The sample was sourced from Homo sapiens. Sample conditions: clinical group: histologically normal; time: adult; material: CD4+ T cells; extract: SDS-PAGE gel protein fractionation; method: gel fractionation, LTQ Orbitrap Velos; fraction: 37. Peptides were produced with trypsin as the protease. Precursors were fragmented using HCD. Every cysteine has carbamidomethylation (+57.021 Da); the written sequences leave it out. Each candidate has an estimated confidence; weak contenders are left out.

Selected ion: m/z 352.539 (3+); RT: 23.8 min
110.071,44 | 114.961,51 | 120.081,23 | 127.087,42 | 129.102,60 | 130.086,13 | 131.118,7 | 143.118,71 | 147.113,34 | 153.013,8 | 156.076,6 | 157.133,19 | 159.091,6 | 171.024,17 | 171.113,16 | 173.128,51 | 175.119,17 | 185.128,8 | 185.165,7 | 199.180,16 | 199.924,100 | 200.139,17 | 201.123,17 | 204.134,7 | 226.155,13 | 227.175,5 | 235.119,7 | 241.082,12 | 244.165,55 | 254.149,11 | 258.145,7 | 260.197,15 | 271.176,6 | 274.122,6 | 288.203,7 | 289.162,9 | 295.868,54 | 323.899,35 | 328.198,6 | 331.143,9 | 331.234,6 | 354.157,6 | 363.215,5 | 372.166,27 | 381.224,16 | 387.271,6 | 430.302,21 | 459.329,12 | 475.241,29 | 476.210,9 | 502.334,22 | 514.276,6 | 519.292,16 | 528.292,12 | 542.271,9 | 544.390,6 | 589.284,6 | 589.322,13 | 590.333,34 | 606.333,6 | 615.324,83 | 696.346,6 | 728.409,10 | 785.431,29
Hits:
  (carb)-VKGLSFHPK (prob. 99%)
Chemical formula: C49H78N14O12; Theoretical neutral mass: 1054.5924 Da; Intensity explained: 38%; Cleavages seen: 7 of 8; Order not shown by the fragments: V1-K2
Peaks accounted for: 147.113 [y1], 244.165 [y2], 381.224 [y3], 528.292 [y4], 615.324 [y5], 728.409 [y6], 785.431 [y7], 271.176 [b2], 328.198 [b3], 129.102 [y1-18], 130.086 [y1-17], 226.155 [y2-18], 363.215 [y3-18], 254.149 [b2-17], 127.087 [b2-18^2+], 258.145 [internal-GLS], 354.157 [internal-SFH-18], 372.166 [internal-SFH], 110.071 [imm H], 120.081 [imm F]